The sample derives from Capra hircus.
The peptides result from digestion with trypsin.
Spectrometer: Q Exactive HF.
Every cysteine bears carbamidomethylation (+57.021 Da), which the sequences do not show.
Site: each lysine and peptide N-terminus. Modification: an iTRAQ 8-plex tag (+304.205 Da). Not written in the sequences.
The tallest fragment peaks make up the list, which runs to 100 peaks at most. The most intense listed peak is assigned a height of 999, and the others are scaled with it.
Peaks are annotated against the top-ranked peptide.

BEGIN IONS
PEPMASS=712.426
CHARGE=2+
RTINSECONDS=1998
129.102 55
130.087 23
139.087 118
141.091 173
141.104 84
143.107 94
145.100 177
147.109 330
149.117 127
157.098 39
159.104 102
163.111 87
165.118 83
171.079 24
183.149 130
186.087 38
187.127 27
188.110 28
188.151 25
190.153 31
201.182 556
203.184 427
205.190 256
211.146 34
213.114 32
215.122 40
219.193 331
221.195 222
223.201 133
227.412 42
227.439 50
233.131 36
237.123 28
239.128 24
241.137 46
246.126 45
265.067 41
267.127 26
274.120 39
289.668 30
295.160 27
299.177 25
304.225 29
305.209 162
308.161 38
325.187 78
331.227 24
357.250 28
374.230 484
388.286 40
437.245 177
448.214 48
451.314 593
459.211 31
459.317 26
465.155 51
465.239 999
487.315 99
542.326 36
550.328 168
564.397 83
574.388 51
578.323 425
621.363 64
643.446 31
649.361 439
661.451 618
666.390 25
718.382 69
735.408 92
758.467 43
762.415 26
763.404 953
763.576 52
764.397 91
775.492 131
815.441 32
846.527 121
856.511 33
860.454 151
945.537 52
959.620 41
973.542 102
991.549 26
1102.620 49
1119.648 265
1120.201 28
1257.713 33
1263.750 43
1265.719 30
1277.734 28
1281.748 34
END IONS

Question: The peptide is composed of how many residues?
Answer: It has 7 residues.

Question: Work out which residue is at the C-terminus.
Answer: K = lysine.

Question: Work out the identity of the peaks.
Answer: {"y1 +K": 451.314, "y2 +I": 564.397, "y3 +P": 661.451, "y4 +N": 775.492, "y5 +A": 846.527, "y6 +I": 959.620, "b1 +C": 465.239, "b2 +I": 578.323, "b3 +A": 649.361, "b4 +N": 763.404, "b5 +P": 860.454, "b6 +I": 973.542, "y4-NH3": 758.467, "a1": 437.245, "a2": 550.328, "a3": 621.363, "a4": 735.408, "a6": 945.537, "internal-AN": 186.087, "internal-NPI": 325.187, "cleaved tag": 305.209}

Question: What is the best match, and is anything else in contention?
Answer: CIANPIK - 99%

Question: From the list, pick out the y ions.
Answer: y1, y2, y3, y4, y5 and y6.

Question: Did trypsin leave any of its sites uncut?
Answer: No missed cleavages.

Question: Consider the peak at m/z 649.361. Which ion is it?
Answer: m/z 649.361 is due to b3, that is, the first 3 residues (CIA), charge 1+.

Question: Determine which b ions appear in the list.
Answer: b1, b2, b3, b4, b5 and b6.